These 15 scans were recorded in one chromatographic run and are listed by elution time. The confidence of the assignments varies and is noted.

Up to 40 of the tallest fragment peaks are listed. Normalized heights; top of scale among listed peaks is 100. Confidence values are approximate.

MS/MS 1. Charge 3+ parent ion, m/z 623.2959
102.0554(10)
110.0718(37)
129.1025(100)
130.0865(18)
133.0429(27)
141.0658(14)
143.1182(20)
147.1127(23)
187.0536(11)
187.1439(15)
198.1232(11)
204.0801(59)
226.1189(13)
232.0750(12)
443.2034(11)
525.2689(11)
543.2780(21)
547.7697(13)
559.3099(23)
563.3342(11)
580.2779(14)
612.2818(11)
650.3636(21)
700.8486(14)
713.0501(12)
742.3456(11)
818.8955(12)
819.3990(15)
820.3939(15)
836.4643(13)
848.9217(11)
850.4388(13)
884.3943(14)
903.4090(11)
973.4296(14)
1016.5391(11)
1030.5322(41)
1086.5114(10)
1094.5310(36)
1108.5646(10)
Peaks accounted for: 147.1127 y(1); 563.3342 y(4); 650.3636 y(5); 850.4388 y(7); 1094.5310 y(9); 547.7697 y(9)^2; 818.8955 y(14)^2; 232.0750 b(2); 129.1025 y(1)-H2O; 130.0865 y(1)-NH3; 1030.5322 y(9)-CH4SO; 133.0429 a(1); 204.0801 a(2); 102.0554 imm(E); 819.3990 y(14)^2 isotope
Peptide call: C(cam)AN(deam)GEKLPM(ox)AESPYRK
Match probability: 80%
Alternative assignments: anything else (prob. 20%)
Precursor neutral mass: 1866.866 Da

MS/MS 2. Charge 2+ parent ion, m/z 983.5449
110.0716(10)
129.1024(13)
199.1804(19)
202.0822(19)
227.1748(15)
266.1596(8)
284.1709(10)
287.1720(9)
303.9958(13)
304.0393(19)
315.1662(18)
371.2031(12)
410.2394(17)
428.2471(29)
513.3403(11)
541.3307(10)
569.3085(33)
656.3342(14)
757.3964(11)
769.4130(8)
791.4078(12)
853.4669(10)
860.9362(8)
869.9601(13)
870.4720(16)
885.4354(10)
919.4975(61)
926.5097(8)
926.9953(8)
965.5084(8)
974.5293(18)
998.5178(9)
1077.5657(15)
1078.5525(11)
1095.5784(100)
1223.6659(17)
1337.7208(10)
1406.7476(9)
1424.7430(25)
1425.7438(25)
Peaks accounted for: 284.1709 y(2); 371.2031 y(3); 569.3085 y(5); 656.3342 y(6); 757.3964 y(7); 885.4354 y(8); 998.5178 y(9); 1095.5784 y(10); 1223.6659 y(11); 1337.7208 y(12); 1424.7430 y(13); 769.4130 y(14)^2; 869.9601 y(16)^2; 926.5097 y(17)^2; 227.1748 b(2); 428.2471 b(4); 541.3307 b(5); 129.1024 y(1)-H2O; 266.1596 y(2)-H2O; 1077.5657 y(10)-H2O; 1078.5525 y(10)-NH3; 1406.7476 y(13)-H2O; 860.9362 y(16)-H2O^2; 410.2394 b(4)-H2O; 853.4669 b(8)-NH3; 199.1804 a(2); 513.3403 a(5); 974.5293 precursor-NH3^2; 202.0822 SN internal; 315.1662 LSN internal; 110.0716 imm(H); 1425.7438 y(13) isotope
Peptide call: ILSNISNKPIQTSPTSHK as its M+1 isotope
Match probability: 99%
Alternative assignments: none
Mods: none
Monoisotopic mass: 1964.0691 Da
Protein's organism: Helicobacter cinaedi
Precursor neutral mass: 1965.075 Da (M+1 peak)

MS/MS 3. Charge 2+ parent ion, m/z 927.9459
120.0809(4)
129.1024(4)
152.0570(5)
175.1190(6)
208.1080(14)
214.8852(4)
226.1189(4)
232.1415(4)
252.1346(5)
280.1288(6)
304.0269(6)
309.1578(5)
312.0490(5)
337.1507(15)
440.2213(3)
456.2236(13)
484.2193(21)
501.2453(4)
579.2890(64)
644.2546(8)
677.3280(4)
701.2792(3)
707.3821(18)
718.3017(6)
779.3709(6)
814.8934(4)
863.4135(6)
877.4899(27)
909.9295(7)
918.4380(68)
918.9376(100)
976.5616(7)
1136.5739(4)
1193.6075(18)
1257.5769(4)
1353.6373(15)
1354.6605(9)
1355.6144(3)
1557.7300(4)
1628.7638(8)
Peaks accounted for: 175.1190 y(1); 232.1415 y(2); 579.2890 y(5); 707.3821 y(6); 877.4899 y(8); 976.5616 y(9); 1136.5739 y(10); 1193.6075 y(11); 1353.6373 y(12); 677.3280 y(12)^2; 1557.7300 y(14); 779.3709 y(14)^2; 1628.7638 y(15); 814.8934 y(15)^2; 863.4135 y(16)^2; 226.1189 b(2); 501.2453 b(5); 718.3017 b(7); 208.1080 b(2)-H2O; 280.1288 b(3)-NH3; 337.1507 b(4)-NH3; 484.2193 b(5)-NH3; 644.2546 b(6)-NH3; 701.2792 b(7)-NH3; 1257.5769 b(12)-H2O; 1354.6605 b(13)-H2O; 1355.6144 b(13)-NH3; 918.4380 precursor-H2O^2; 918.9376 precursor-NH3^2; 120.0809 imm(F)
Peptide call: QPAGFC(cam)GC(cam)VGLKPSYGR as its M+1 isotope
Match probability: 99%
Alternative assignments: none
Mods: carbamidomethylation on C6 and carbamidomethylation on C8
Monoisotopic mass: 1852.8713 Da
Protein's organism: Helicobacter cinaedi
Precursor neutral mass: 1853.877 Da (M+1 peak)

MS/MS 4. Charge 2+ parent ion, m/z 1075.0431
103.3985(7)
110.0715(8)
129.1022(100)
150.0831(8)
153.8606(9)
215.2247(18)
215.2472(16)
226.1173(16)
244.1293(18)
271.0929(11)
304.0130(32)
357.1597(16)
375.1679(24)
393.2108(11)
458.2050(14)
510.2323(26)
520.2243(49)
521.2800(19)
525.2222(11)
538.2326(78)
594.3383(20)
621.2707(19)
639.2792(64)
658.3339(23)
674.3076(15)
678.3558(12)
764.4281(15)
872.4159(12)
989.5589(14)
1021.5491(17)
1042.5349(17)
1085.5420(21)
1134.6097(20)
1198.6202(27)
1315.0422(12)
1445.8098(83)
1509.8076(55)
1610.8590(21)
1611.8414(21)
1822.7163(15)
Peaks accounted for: 521.2800 y(5); 658.3339 y(6); 1085.5420 y(10); 1198.6202 y(11); 1509.8076 y(14); 1610.8590 y(15); 375.1679 b(3); 538.2326 b(4); 639.2792 b(5); 129.1022 y(1)-H2O; 594.3383 y(6)-CH4SO; 1445.8098 y(14)-CH4SO; 357.1597 b(3)-H2O; 520.2243 b(4)-H2O; 621.2707 b(5)-H2O; 244.1293 DK internal; 393.2108 KYT internal; 110.0715 imm(H)
Peptide call: MDKYTPTIIEQGIHGM(ox)IGK as its M+1 isotope
Match probability: 90%
Alternative assignments: none
Mods: oxidation on M16
Monoisotopic mass: 2147.0755 Da
Protein's organism: Helicobacter cinaedi
Precursor neutral mass: 2148.072 Da (M+1 peak)

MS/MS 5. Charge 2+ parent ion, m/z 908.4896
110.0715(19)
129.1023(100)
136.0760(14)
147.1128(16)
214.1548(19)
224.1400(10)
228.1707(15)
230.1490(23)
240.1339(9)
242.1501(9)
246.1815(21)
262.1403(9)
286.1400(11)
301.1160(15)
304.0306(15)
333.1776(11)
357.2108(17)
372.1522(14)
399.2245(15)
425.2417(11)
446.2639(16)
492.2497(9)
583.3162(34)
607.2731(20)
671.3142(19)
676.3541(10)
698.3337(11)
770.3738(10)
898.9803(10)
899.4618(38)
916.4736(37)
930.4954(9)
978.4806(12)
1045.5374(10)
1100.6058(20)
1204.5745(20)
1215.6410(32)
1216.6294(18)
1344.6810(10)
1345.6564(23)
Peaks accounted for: 147.1128 y(1); 262.1403 y(2); 333.1776 y(3); 446.2639 y(4); 583.3162 y(5); 930.4954 y(8); 1100.6058 y(10); 1215.6410 y(11); 1344.6810 y(12); 242.1501 b(2); 129.1023 y(1)-H2O; 224.1400 b(2)-H2O; 698.3337 b(6)-NH3; 676.3541 b(12)-H2O^2; 214.1548 a(2); 898.9803 precursor-H2O^2; 286.1400 N(deam)GI internal; 110.0715 imm(H)
Peptide call: QITKEN(deam)GIFSIHLADK as its M+1 isotope
Match probability: 90%
Alternative assignments: none
Mods: deamidation on N6
Monoisotopic mass: 1813.9574 Da
Protein's organism: Helicobacter cinaedi
Precursor neutral mass: 1814.965 Da (M+1 peak)

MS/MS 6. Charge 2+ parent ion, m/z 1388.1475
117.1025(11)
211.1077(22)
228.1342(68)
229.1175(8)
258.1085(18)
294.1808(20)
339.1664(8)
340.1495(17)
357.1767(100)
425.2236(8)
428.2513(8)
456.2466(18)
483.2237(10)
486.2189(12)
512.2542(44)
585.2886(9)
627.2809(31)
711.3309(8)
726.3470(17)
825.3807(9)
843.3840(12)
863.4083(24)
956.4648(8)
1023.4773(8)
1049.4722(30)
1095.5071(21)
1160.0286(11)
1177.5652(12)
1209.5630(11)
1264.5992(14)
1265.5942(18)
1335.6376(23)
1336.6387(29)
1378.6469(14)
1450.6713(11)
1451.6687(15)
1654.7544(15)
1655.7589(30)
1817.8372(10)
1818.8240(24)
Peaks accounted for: 294.1808 y(2); 425.2236 y(3); 512.2542 y(4); 627.2809 y(5); 726.3470 y(6); 863.4083 y(7); 1049.4722 y(9); 1177.5652 y(10); 1264.5992 y(11); 1335.6376 y(12); 1450.6713 y(13); 1654.7544 y(15); 228.1342 b(2); 357.1767 b(3); 456.2466 b(4); 585.2886 b(5); 843.3840 b(9); 956.4648 b(10); 211.1077 b(2)-NH3; 339.1664 b(3)-H2O; 340.1495 b(3)-NH3; 711.3309 b(7)-H2O; 825.3807 b(9)-H2O; 428.2513 a(4); 229.1175 EV internal; 258.1085 QE internal; 486.2189 QEVE internal; 1265.5942 y(11) isotope; 1336.6387 y(12) isotope; 1451.6687 y(13) isotope; 1655.7589 y(15) isotope
Peptide call: VQEVEGSGGIYGFDASKGEHVDSMFK as its M+2 isotope
Match probability: 99%
Alternative assignments: none
Mods: none
Monoisotopic mass: 2772.2701 Da
Protein's organism: Helicobacter cinaedi
Precursor neutral mass: 2774.280 Da (M+2 peak)

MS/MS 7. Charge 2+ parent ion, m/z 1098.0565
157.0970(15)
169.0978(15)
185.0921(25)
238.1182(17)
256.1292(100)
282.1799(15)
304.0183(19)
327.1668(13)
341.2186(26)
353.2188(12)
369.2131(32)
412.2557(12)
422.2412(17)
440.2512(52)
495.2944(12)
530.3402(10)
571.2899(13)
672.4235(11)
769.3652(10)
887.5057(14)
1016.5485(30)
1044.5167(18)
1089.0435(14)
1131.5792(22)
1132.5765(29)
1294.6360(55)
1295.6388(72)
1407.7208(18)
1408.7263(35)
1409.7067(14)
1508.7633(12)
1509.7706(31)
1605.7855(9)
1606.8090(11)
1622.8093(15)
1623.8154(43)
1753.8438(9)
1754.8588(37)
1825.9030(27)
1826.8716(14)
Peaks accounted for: 530.3402 y(4); 887.5057 y(8); 1016.5485 y(9); 1131.5792 y(10); 1294.6360 y(11); 1407.7208 y(12); 1508.7633 y(13); 1622.8093 y(14); 1753.8438 y(15); 185.0921 b(2); 256.1292 b(3); 369.2131 b(4); 440.2512 b(5); 571.2899 b(6); 1605.7855 y(14)-NH3; 238.1182 b(3)-H2O; 422.2412 b(5)-H2O; 1044.5167 b(10)-H2O; 157.0970 a(2); 341.2186 a(4); 412.2557 a(5); 169.0978 PA internal; 282.1799 PAL internal; 353.2188 PALA internal; 1132.5765 y(10) isotope; 1295.6388 y(11) isotope; 1408.7263 y(12) isotope; 1509.7706 y(13) isotope; 1623.8154 y(14) isotope; 1754.8588 y(15) isotope
Peptide call: SPALAMNTIYDETNAANLRK as its M+2 isotope
Match probability: 99%
Alternative assignments: none
Mods: none
Monoisotopic mass: 2192.0896 Da
Precursor neutral mass: 2194.098 Da (M+2 peak)

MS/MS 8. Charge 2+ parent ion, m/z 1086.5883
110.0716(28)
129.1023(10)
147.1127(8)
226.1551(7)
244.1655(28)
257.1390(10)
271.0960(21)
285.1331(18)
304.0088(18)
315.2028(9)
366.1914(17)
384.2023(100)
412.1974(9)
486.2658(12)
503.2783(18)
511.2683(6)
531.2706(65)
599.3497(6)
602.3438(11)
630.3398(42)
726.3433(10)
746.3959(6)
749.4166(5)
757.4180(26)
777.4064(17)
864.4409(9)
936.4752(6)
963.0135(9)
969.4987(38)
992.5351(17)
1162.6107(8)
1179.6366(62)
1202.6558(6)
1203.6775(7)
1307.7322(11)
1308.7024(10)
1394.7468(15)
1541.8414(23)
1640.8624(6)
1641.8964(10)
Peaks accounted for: 147.1127 y(1); 244.1655 y(2); 315.2028 y(3); 486.2658 y(5); 599.3497 y(6); 757.4180 y(8); 969.4987 y(10); 1179.6366 y(12); 1307.7322 y(13); 1541.8414 y(15); 963.0135 y(18)^2; 384.2023 b(3); 531.2706 b(4); 630.3398 b(5); 777.4064 b(6); 864.4409 b(7); 992.5351 b(8); 129.1023 y(1)-H2O; 226.1551 y(2)-H2O; 1162.6107 y(12)-NH3; 366.1914 b(3)-H2O; 503.2783 a(4); 602.3438 a(5); 749.4166 a(6); 257.1390 HF-CO internal; 285.1331 HF internal; 110.0716 imm(H)
Peptide call: FVHFVFSKPLPDGTLGNAPK as its M+1 isotope
Match probability: 99%
Alternative assignments: none
Mods: none
Monoisotopic mass: 2170.1575 Da
Precursor neutral mass: 2171.162 Da (M+1 peak)

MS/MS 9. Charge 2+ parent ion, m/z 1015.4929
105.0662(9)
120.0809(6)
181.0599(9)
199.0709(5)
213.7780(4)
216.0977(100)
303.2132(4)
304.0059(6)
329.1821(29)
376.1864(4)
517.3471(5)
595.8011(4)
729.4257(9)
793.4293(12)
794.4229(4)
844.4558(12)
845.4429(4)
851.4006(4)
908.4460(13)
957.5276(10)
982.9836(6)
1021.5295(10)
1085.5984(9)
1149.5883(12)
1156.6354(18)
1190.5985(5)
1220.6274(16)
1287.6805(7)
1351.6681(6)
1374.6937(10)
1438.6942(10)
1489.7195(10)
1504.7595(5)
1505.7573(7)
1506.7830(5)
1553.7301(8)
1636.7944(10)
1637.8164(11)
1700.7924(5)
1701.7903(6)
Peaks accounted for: 303.2132 y(2); 517.3471 y(4); 793.4293 y(6); 908.4460 y(7); 1021.5295 y(8); 1149.5883 y(9); 1220.6274 y(10); 1351.6681 y(11); 1438.6942 y(12); 1553.7301 y(13); 1700.7924 y(14); 216.0977 b(2); 329.1821 b(3); 729.4257 y(6)-CH4SO; 844.4558 y(7)-CH4SO; 957.5276 y(8)-CH4SO; 1085.5984 y(9)-CH4SO; 1156.6354 y(10)-CH4SO; 1374.6937 y(12)-CH4SO; 1489.7195 y(13)-CH4SO; 1636.7944 y(14)-CH4SO; 199.0709 b(2)-NH3; 982.9836 precursor-CH4SO^2; 376.1864 IFD internal; 120.0809 imm(F); 1701.7903 y(14) isotope
Peptide call: SQIFDSMAQIDM(ox)ETLRK as its M+1 isotope
Match probability: 99%
Alternative assignments: none
Mods: oxidation on M12
Monoisotopic mass: 2027.9656 Da
Protein's organism: Helicobacter cinaedi
Precursor neutral mass: 2028.971 Da (M+1 peak)

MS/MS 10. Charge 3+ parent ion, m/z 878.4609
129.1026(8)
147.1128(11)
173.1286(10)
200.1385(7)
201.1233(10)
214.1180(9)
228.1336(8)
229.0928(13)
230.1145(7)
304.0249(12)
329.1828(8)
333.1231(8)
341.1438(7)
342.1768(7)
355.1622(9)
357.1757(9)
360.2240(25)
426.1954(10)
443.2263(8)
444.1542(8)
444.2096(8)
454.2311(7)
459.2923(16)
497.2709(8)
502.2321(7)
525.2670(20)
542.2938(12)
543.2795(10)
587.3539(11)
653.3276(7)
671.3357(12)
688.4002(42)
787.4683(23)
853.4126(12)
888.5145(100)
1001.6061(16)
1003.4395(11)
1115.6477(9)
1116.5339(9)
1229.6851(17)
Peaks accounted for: 147.1128 y(1); 360.2240 y(3); 459.2923 y(4); 587.3539 y(5); 688.4002 y(6); 787.4683 y(7); 888.5145 y(8); 1001.6061 y(9); 1115.6477 y(10); 1229.6851 y(11); 357.1757 b(4); 444.2096 b(5); 543.2795 b(6); 671.3357 b(7); 1116.5339 b(11); 129.1026 y(1)-H2O; 426.1954 b(5)-H2O; 525.2670 b(6)-H2O; 653.3276 b(7)-H2O; 329.1828 a(4); 173.1286 IS-CO internal; 200.1385 VQ-CO internal; 201.1233 IS internal; 214.1180 VN internal; 228.1336 VQ internal; 229.0928 NN internal; 230.1145 TQ internal; 333.1231 GQM(ox) internal; 342.1768 NNI internal; 443.2263 NNIT internal
Peptide call: ADLGSVQGQM(ox)ISTVNNITVTQVNVK as its M+1 isotope
Match probability: 99%
Alternative assignments: none
Mods: oxidation on M10
Monoisotopic mass: 2631.3538 Da
Protein's organism: Helicobacter cinaedi
Precursor neutral mass: 2632.361 Da (M+1 peak)

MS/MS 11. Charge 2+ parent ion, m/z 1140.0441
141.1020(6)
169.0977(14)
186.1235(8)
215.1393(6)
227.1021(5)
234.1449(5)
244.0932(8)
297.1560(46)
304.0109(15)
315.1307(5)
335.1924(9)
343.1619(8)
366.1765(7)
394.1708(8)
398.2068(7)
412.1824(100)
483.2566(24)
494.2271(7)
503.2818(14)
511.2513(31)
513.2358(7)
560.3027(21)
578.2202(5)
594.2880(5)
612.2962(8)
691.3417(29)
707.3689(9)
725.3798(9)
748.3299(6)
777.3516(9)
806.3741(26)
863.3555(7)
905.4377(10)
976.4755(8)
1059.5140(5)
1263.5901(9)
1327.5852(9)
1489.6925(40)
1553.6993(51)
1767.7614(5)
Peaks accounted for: 234.1449 y(2); 335.1924 y(3); 503.2818 y(5); 560.3027 y(6); 691.3417 y(7); 806.3741 y(8); 905.4377 y(9); 976.4755 y(10); 1327.5852 y(13); 1553.6993 y(15); 777.3516 y(15)^2; 215.1393 b(2); 725.3798 b(7); 1059.5140 y(11)-CH4SO; 1489.6925 y(15)-CH4SO; 707.3689 b(7)-H2O; 297.1560 PAQ internal; 315.1307 AQD internal; 343.1619 QDV internal; 412.1824 PAQD internal; 511.2513 PAQDV internal
Peptide call: ITPAQDVPEGFM(ox)AVDMGPATSK as its M+1 isotope
Match probability: 99%
Alternative assignments: none
Mods: oxidation on M12
Monoisotopic mass: 2277.0657 Da
Protein's organism: Helicobacter cinaedi
Precursor neutral mass: 2278.074 Da (M+1 peak)

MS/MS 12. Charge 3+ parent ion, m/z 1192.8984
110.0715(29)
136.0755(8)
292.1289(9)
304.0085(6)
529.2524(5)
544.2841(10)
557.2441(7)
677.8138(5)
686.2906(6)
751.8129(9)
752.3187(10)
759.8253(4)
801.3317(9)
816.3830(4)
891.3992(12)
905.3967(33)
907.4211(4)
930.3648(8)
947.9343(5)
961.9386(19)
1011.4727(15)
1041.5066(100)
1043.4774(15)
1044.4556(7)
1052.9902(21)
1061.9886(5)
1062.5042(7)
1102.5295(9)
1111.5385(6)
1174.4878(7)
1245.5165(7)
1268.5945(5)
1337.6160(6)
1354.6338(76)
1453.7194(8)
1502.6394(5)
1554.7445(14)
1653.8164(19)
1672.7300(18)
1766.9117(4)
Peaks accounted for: 544.2841 y(5); 816.3830 y(8); 1041.5066 y(10); 1354.6338 y(13); 677.8138 y(13)^2; 1453.7194 y(14); 1554.7445 y(15); 1653.8164 y(16); 1766.9117 y(17); 292.1289 b(2); 557.2441 b(5); 686.2906 b(6); 801.3317 b(7); 930.3648 b(8); 1174.4878 b(10); 1245.5165 b(11); 1502.6394 b(13); 751.8129 b(13)^2; 1672.7300 b(15); 905.3967 b(16)^2; 961.9386 b(17)^2; 1011.4727 b(18)^2; 1061.9886 b(19)^2; 1111.5385 b(20)^2; 1337.6160 y(13)-NH3; 1052.9902 b(19)-H2O^2; 1102.5295 b(20)-H2O^2; 529.2524 a(5); 110.0715 imm(H); 136.0755 imm(Y); 752.3187 b(13)^2 isotope
Peptide call: YQAGHEDEIMAQEVAHIVTVPTDPQSGQPSGQR as its M+1 isotope
Match probability: 99%
Alternative assignments: none
Mods: none
Monoisotopic mass: 3574.6747 Da
Protein's organism: Helicobacter cinaedi
Precursor neutral mass: 3575.673 Da (M+1 peak)

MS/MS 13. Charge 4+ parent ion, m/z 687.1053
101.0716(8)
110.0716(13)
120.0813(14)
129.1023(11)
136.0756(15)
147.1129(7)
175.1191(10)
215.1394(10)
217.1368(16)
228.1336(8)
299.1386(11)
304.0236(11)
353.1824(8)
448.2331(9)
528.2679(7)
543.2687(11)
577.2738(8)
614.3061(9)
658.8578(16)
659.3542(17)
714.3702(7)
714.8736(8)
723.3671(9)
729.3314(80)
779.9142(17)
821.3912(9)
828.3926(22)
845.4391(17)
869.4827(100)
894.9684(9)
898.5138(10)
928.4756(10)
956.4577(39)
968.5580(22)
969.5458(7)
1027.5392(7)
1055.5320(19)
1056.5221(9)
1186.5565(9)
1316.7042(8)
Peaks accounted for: 175.1191 y(1); 659.3542 y(5); 869.4827 y(7); 968.5580 y(8); 1316.7042 y(12); 658.8578 y(12)^2; 723.3671 y(13)^2; 779.9142 y(14)^2; 845.4391 y(15)^2; 894.9684 y(16)^2; 543.2687 b(4); 614.3061 b(5); 729.3314 b(6); 828.3926 b(7); 956.4577 b(8); 1055.5320 b(9); 528.2679 b(9)^2; 1186.5565 b(10); 714.3702 y(13)-H2O^2; 714.8736 y(13)-NH3^2; 299.1386 b(5)-NH3^2; 228.1336 VQ internal; 101.0716 imm(Q); 110.0716 imm(H)
Peptide call: RAWEADVQVMIEGPGHVPLNQIER as its M+1 isotope
Match probability: 99%
Alternative assignments: none
Mods: none
Monoisotopic mass: 2743.3864 Da
Protein's organism: Helicobacter cinaedi
Precursor neutral mass: 2744.392 Da (M+1 peak)

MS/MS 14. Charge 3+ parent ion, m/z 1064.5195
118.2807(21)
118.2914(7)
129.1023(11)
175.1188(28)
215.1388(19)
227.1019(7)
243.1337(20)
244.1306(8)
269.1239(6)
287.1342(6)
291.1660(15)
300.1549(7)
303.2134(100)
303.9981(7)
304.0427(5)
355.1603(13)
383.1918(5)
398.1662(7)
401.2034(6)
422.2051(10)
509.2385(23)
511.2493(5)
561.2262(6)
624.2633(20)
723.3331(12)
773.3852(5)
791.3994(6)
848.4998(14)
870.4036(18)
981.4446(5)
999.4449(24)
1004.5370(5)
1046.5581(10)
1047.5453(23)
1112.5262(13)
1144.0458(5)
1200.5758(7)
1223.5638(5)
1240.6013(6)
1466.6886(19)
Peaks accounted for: 291.1660 y(3); 422.2051 y(4); 509.2385 y(5); 624.2633 y(6); 723.3331 y(7); 870.4036 y(8); 999.4449 y(9); 1112.5262 y(10); 1466.6886 y(13); 243.1337 b(2); 300.1549 b(3); 401.2034 b(4); 791.3994 b(7); 129.1023 y(1)-H2O; 981.4446 y(9)-H2O; 1223.5638 y(11)-NH3; 383.1918 b(4)-H2O; 511.2493 b(5)-H2O; 773.3852 b(7)-H2O; 215.1388 a(2); 227.1019 PE internal; 244.1306 DK internal; 269.1239 GTQ-H2O internal; 287.1342 GTQ internal; 355.1603 PEQ internal
Peptide call: IEGTQYVLFVDKNDTPEQIEFVDSMGSK as its M+2 isotope
Match probability: 95%
Alternative assignments: none
Mods: none
Monoisotopic mass: 3188.5224 Da
Protein's organism: Helicobacter cinaedi
Precursor neutral mass: 3190.537 Da (M+2 peak)

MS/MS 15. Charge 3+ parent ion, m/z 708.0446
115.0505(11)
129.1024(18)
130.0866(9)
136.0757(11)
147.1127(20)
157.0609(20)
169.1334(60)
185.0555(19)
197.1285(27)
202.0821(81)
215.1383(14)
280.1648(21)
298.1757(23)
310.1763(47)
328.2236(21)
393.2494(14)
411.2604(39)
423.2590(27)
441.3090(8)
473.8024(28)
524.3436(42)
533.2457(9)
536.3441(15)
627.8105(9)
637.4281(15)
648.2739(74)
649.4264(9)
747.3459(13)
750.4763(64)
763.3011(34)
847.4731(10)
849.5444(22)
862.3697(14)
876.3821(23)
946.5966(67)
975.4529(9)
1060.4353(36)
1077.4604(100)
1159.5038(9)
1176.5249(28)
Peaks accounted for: 147.1127 y(1); 310.1763 y(2); 423.2590 y(3); 536.3441 y(4); 649.4264 y(5); 750.4763 y(6); 849.5444 y(7); 946.5966 y(8); 473.8024 y(8)^2; 202.0821 b(2); 1077.4604 b(9); 1176.5249 b(10); 129.1024 y(1)-H2O; 130.0866 y(1)-NH3; 185.0555 b(2)-NH3; 1060.4353 b(9)-NH3; 1159.5038 b(10)-NH3; 169.1334 VP-CO internal; 197.1285 VP internal; 215.1383 TL internal; 280.1648 PVT-H2O internal; 298.1757 PVT internal; 328.2236 TLI internal; 411.2604 PVTL internal; 441.3090 TLII internal; 524.3436 PVTLI internal; 533.2457 NN(deam)RF internal; 637.4281 PVTLII internal; 136.0757 imm(Y)
Peptide call: SNLNN(deam)RFDDVPVTLIIYK
Match probability: 70%
Alternative assignments: SNLN(deam)NRFDDVPVTLIIYK (prob. 20%)
The fragments leave the site open.
Protein's organism: Helicobacter cinaedi
Precursor neutral mass: 2121.112 Da

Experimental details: The sample under study is from Helicobacter cinaedi CCUG 18818 = ATCC BAA-847. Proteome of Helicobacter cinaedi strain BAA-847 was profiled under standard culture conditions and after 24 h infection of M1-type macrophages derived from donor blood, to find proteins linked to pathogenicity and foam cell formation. Experimental condition: strain: ATCC BAA-847. Digestion: trypsin. MS/MS acquired on Q Exactive HF.